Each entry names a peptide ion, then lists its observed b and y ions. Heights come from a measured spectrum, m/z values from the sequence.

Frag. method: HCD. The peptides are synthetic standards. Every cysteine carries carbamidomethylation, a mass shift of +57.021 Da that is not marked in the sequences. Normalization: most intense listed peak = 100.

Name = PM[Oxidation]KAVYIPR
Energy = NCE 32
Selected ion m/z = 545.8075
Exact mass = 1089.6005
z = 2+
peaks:
175.119:56 [y1]
245.095:51 [b2]
272.172:24 [y2]
373.190:7 [b3]
385.256:8 [y3]
423.763:14 [y7^2]
444.228:15 [b4]
497.281:22 [y8^2]
548.319:43 [y4]
647.388:49 [y5]
718.425:100 [y6]
846.520:99 [y7]
$$$$

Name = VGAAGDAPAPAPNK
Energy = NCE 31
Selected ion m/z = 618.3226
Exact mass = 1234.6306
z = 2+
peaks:
147.113:8 [y1]
157.097:32 [b2]
228.134:52 [b3]
261.156:4 [y2]
299.171:18 [b4]
347.698:5 [y7^2]
356.193:5 [b5]
358.208:47 [y3]
429.246:5 [y4]
469.241:4 [y10^2]
471.220:11 [b6]
526.298:41 [y5]
540.278:3 [y12^2]
542.257:13 [b7]
568.788:2 [y13^2]
597.336:7 [y6]
694.388:100 [y7]
710.347:9 [b9]
765.425:36 [y8]
878.437:10 [b11]
880.452:19 [y9]
937.474:73 [y10]
1008.511:30 [y11]
1079.548:7 [y12]
1089.532:3 [b13]
1136.569:17 [y13]
$$$$

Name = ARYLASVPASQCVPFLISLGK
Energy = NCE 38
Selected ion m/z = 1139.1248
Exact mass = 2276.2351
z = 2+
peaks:
147.113:20 [y1]
204.134:69 [y2]
228.146:8 [b2]
317.218:20 [y3]
404.250:51 [y4]
504.293:9 [b4]
517.334:20 [y5]
575.330:12 [b5]
630.419:6 [y6]
652.824:15 [b12^2]
662.362:28 [b6]
761.430:100 [b7]
874.540:14 [y8]
929.520:20 [b9]
1016.552:14 [b10]
1144.611:24 [b11]
1304.642:20 [b12]
1403.710:33 [b13]
1647.831:6 [b15]
1760.915:4 [b16]
$$$$

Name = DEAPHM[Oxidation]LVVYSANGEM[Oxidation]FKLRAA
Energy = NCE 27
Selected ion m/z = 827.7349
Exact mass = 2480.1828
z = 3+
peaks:
245.077:100 [b2]
316.114:29 [b3]
317.193:35 [y3]
426.742:22 [y7^2]
430.277:23 [y4]
455.210:44 [b8^2]
519.774:58 [y9^2]
576.795:51 [y10^2]
612.314:31 [y11^2]
737.361:76 [y13^2]
786.896:50 [y14^2]
836.430:40 [y15^2]
852.476:31 [y7]
909.413:60 [b8]
966.490:49 [y17^2]
1008.482:54 [b9]
1038.540:28 [y9]
1083.006:56 [b19^2]
1083.545:62 [y19^2]
$$$$

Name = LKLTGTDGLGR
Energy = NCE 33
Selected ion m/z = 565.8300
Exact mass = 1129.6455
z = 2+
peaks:
175.119:3 [y1]
232.140:2 [y2]
242.186:36 [b2]
345.224:1 [y3]
355.270:19 [b3]
388.698:1 [y8^2]
402.246:25 [y4]
445.241:1 [y9^2]
456.318:3 [b4]
509.288:33 [y10^2]
513.340:1 [b5]
517.273:4 [y5]
614.387:1 [b6]
618.321:6 [y6]
675.342:31 [y7]
729.414:1 [b7]
776.390:71 [y8]
889.474:100 [y9]
1017.569:2 [y10]
$$$$

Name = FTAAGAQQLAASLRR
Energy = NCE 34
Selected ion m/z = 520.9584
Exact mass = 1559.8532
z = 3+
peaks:
175.119:18 [y1]
249.123:8 [b2]
320.160:7 [b3]
391.198:2 [b4]
457.780:2 [y8^2]
521.809:4 [y9^2]
557.328:5 [y10^2]
585.839:44 [y11^2]
621.357:43 [y12^2]
656.876:100 [y13^2]
673.410:4 [y6]
707.400:35 [y14^2]
$$$$

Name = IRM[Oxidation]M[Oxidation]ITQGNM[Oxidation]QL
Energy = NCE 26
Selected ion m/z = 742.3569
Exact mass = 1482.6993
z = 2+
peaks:
132.102:1 [y1]
260.160:31 [y2]
270.192:15 [b2]
389.701:1 [b6^2]
407.196:32 [y3]
417.228:5 [b3]
453.730:1 [b7^2]
482.241:3 [b8^2]
521.239:8 [y4]
539.263:20 [b9^2]
564.263:15 [b4]
578.260:19 [y5]
612.780:100 [b10^2]
676.810:47 [b11^2]
677.347:92 [b5]
685.815:3 [y11^2]
706.319:17 [y6]
778.395:51 [b6]
807.367:30 [y7]
906.454:80 [b7]
920.451:3 [y8]
963.475:22 [b8]
1067.486:1 [y9]
1077.518:39 [b9]
1214.521:3 [y10]
1224.553:38 [b10]
1352.612:1 [b11]
$$$$

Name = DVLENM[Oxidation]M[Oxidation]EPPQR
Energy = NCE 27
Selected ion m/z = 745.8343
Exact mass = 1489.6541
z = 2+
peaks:
175.119:13 [y1]
215.103:26 [b2]
303.178:2 [y2]
328.187:14 [b3]
400.230:12 [y3]
457.229:5 [b4]
460.702:3 [y7^2]
497.283:100 [y4]
517.723:12 [y8^2]
571.272:2 [b5]
582.245:6 [y9^2]
626.326:11 [y5]
638.787:30 [y10^2]
688.321:1 [y11^2]
718.308:4 [b6]
773.361:12 [y6]
865.343:2 [b7]
920.396:8 [y7]
994.386:7 [b8]
1034.439:21 [y8]
1091.438:1 [b9]
1163.482:14 [y9]
1276.566:3 [y10]
1316.550:1 [b11]
$$$$

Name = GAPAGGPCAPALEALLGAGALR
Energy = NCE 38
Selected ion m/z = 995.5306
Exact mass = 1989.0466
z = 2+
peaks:
175.119:15 [y1]
226.119:18 [b3]
288.203:3 [y2]
297.156:4 [b4]
354.177:4 [b5]
416.262:4 [y4]
487.299:3 [y5]
544.320:12 [y6]
657.404:7 [y7]
668.282:4 [b8]
739.319:3 [b9]
770.488:9 [y8]
841.525:16 [y9]
970.568:11 [y10]
1083.652:7 [y11]
1154.689:6 [y12]
1251.742:100 [y13]
1322.779:19 [y14]
1482.810:4 [y15]
1579.862:12 [y16]
1636.884:4 [y17]
1693.905:7 [y18]
$$$$

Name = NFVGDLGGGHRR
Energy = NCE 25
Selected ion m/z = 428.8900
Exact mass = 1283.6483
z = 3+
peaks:
175.119:4 [y1]
262.119:10 [b2]
320.175:2 [y6^2]
361.187:5 [b3]
376.717:23 [y7^2]
418.208:1 [b4]
434.231:5 [y8^2]
462.742:79 [y9^2]
512.276:100 [y10^2]
585.810:11 [y11^2]
$$$$

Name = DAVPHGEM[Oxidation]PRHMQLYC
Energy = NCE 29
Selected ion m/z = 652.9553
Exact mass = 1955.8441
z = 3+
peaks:
179.048:100 [y1]
187.071:35 [b2]
286.140:11 [b3]
342.112:36 [y2]
383.193:2 [b4]
455.196:2 [y3]
520.251:2 [b5]
553.756:2 [b10^2]
577.273:7 [b6]
622.285:7 [b11^2]
687.806:10 [b12^2]
719.307:4 [y11^2]
751.835:44 [b13^2]
787.837:7 [y12^2]
808.377:32 [b14^2]
836.363:39 [y13^2]
889.909:11 [b15^2]
1437.607:3 [y11]
$$$$

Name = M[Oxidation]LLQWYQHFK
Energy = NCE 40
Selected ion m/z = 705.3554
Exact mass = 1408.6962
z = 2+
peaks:
147.113:21 [y1]
261.127:100 [b2]
294.181:52 [y2]
374.211:81 [b3]
431.240:92 [y3]
502.269:4 [b4]
559.299:17 [y4]
688.349:5 [b5]
722.362:35 [y5]
908.441:32 [y6]
1036.500:8 [y7]
1149.584:14 [y8]
$$$$